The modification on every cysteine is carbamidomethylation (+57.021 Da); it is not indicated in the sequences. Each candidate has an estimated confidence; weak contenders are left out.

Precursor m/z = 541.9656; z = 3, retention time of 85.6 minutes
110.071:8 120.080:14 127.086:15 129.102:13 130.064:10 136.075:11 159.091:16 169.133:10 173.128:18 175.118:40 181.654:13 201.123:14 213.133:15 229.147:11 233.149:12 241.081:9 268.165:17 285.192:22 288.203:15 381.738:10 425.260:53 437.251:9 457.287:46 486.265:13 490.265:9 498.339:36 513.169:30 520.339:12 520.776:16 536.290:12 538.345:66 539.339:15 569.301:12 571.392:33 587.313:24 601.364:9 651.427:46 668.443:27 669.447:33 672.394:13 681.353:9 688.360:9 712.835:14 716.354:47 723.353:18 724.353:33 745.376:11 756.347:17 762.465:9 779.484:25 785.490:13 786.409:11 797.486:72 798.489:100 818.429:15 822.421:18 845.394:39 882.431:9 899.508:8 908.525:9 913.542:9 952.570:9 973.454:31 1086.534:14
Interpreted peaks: 175.118 -> y1 +R | 288.203 -> y2 +L | 425.260 -> y3 +H | 213.133 -> y3++ | 538.345 -> y4 +I | 651.427 -> y5 +L | 779.484 -> y6 +Q | 908.525 -> y7 +E | 486.265 -> b4 | 587.313 -> b5 +T | 716.354 -> b6 +E | 845.394 -> b7 +E | 973.454 -> b8 +Q | 1086.534 -> b9 +L | 762.465 -> y6-NH3 | 569.301 -> b5-H2O | 688.360 -> a6 | 536.290 -> prec-NH3+++ | 110.071 -> immonium H
ID: TRDLTEEQLIHLR (high, 99%)
Mods: none
Calculated mass: 1622.8740 Da
Explained intensity: 36%
Bonds covered: 9 of 12
Protein's organism: Mycobacterium tuberculosis
Order not fixed by the main ion series: T1-L4

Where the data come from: The sample is from Mycobacterium tuberculosis H37Rv. Digestion: trypsin. Instrument for these spectra: Orbitrap Eclipse.